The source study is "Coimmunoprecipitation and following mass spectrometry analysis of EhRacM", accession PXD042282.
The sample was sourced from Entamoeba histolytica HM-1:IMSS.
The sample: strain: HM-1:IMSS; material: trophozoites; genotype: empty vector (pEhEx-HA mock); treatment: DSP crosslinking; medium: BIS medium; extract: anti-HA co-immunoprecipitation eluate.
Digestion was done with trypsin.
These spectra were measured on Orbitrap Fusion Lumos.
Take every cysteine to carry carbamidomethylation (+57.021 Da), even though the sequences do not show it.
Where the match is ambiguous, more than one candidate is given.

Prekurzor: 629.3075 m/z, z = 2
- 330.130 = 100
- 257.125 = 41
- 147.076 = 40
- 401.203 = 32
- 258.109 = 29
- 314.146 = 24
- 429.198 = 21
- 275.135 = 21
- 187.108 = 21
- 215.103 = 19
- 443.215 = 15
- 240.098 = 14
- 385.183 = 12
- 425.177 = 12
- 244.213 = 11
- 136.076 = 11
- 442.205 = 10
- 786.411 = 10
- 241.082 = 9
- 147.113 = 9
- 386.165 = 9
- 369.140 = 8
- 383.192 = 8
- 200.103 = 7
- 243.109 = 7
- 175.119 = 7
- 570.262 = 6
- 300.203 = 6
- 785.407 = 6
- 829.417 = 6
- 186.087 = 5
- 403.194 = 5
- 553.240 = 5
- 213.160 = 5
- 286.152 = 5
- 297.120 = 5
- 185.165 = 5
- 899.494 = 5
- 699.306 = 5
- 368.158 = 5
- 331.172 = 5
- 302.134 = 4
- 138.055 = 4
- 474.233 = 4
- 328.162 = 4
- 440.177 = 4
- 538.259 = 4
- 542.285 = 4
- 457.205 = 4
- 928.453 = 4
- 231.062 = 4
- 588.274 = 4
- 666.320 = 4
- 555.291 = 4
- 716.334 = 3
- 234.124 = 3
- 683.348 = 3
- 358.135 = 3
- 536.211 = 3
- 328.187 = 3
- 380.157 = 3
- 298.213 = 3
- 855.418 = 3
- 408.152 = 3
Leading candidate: VDDVIGANAQQQ
Confidence: confident
Mods: none | Chemical formula: C51H84N16O21 | Matched intensity: 71% | Bonds covered: 9 of 11 | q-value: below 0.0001 | Protein: T-complex protein 1 subunit epsilon (EHI_155450, C4LW96) | Location: 525-536 | Species: Entamoeba histolytica | Neutral mass: 1256.600 Da
Fragment ions:
mz,ion
147.076,y1
185.165,int VI-CO
186.087,int AN
187.108,a2
200.103,int AQ
213.160,int VI
215.103,b2
231.062,int DD
243.109,int GAN
257.125,y2-H2O
258.109,y2-NH3
275.135,y2
302.134,a3
314.146,int NAQ
328.162,int AQQ
328.187,int DVI
330.130,b3
385.183,y3-H2O
386.165,y3-NH3
401.203,a4
403.194,y3
429.198,b4
442.205,int NAQQ
443.215,int DDVI
457.205,y4-NH3
474.233,y4
542.285,b5
588.274,y5
699.306,y7-NH3
716.334,y7
829.417,y8
855.418,b9